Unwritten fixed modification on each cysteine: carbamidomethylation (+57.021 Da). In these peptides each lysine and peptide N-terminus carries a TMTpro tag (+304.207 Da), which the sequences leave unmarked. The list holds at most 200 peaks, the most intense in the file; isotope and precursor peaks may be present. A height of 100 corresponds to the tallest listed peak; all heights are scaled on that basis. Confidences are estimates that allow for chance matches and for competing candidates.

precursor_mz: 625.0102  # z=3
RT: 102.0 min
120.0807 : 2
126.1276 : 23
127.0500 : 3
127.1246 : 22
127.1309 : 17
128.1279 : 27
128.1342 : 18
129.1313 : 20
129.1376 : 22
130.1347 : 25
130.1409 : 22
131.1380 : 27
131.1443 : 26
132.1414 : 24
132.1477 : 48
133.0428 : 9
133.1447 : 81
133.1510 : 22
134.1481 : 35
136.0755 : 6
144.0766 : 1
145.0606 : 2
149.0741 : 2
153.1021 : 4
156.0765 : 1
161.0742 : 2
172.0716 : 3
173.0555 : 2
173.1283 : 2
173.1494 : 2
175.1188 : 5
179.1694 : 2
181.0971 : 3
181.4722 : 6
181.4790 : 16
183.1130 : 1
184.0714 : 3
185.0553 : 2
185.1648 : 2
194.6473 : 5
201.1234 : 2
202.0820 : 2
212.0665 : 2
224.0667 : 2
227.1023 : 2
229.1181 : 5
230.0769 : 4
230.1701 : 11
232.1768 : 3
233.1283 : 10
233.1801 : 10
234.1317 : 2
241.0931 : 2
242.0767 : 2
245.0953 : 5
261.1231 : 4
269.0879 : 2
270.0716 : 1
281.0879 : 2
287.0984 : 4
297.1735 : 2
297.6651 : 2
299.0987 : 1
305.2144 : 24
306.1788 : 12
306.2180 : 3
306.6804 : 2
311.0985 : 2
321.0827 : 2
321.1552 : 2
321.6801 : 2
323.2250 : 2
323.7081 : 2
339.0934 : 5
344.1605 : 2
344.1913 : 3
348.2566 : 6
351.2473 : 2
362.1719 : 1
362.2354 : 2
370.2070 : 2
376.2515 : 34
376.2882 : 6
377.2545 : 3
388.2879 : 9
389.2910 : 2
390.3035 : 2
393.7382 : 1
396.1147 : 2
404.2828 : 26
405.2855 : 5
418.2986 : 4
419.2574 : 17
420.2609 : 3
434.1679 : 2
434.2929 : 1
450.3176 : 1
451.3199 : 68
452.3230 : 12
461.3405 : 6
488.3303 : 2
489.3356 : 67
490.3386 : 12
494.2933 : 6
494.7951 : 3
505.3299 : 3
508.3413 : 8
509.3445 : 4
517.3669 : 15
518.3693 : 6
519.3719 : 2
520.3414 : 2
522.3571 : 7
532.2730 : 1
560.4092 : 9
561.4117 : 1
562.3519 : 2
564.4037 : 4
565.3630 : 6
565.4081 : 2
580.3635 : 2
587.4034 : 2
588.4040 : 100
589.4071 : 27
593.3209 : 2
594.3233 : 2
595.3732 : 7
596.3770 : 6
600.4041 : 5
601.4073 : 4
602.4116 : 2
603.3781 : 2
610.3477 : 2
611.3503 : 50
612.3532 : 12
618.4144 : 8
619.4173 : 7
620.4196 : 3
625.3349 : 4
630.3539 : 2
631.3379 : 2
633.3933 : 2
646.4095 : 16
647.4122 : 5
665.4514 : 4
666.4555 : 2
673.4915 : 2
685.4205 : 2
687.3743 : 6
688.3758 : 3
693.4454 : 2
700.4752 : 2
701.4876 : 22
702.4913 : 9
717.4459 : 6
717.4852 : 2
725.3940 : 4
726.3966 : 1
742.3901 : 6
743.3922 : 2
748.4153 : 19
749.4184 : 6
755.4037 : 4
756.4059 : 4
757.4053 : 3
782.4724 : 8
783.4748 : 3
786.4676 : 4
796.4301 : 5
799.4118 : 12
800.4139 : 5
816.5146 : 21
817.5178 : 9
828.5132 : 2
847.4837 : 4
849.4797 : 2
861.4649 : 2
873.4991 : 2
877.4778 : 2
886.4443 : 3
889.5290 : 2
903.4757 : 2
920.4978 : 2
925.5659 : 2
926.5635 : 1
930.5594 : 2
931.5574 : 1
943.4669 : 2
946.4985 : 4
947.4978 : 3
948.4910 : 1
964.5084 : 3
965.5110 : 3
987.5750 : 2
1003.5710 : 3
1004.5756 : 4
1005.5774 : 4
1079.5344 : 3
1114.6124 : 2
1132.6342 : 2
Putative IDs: {"VLEACSIACNK": 0.99}
Modified residues: only the fixed ones
Formula: C67[13C]14H139N17[15N]4O24S2
Theoretical neutral mass: 1872.0094 Da
Bonds covered: 10 of 10
Observed mass: 1872.009 Da
Residues whose order the peaks leave open: none
Marked peaks: 126.1276: tag reporter | 127.1246: tag reporter | 127.1309: tag reporter | 128.1279: tag reporter | 128.1342: tag reporter | 129.1313: tag reporter | 129.1376: tag reporter | 130.1347: tag reporter | 130.1409: tag reporter | 131.1380: tag reporter | 131.1443: tag reporter | 132.1414: tag reporter | 132.1477: tag reporter | 133.0428: imm(C(cam)) | 133.1447: tag reporter | 133.1510: tag reporter | 134.1481: tag reporter | 305.2144: tag ion | 306.2180: tag ion iso1 | 376.2882: a1 | 404.2828: b1 | 405.2855: b1 iso1 | 434.2929: y1-NH3 | 451.3199: y1 | 452.3230: y1 iso1 | 517.3669: b2 | 518.3693: b2 iso1 | 519.3719: b2 iso2 | 565.3630: y2 | 618.4144: a3 | 619.4173: a3 iso1 | 620.4196: a3 iso2 | 646.4095: b3 | 647.4122: b3 iso1 | 717.4459: b4 | 725.3940: y3 | 726.3966: y3 iso1 | 796.4301: y4 | 849.4797: a5 | 877.4778: b5 | 946.4985: b6-H2O | 947.4978: b6-H2O iso1 | 964.5084: b6 | 965.5110: b6 iso1

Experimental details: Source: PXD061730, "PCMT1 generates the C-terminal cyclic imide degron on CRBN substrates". Species listed for the study: Homo sapiens and Mus musculus. Sample conditions: run type: fraction series; material: hippocampus; tmt channels: wild type and Crbn knockout mice (4 each); fraction: 14. Protease for the digest: trypsin. The fragmentation method was HCD, and the measurements were made on Orbitrap Eclipse.